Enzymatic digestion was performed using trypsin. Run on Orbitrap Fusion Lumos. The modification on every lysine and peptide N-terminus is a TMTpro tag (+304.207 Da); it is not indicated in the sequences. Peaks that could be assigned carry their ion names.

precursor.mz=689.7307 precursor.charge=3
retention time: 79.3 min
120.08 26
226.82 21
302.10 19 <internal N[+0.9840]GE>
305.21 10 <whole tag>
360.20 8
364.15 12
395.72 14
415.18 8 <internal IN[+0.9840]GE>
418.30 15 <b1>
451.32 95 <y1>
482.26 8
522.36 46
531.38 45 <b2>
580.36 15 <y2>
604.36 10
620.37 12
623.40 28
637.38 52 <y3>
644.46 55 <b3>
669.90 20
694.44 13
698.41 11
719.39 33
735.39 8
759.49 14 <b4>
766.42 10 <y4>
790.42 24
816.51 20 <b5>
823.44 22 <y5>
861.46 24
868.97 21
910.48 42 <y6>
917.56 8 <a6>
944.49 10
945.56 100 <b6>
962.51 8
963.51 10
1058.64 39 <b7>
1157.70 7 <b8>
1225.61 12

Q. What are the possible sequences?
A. LLIN[+0.9840]GELVSGEGEK
Posterior probability: 0.99

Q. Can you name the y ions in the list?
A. y1, y2, y3, y4, y5 and y6.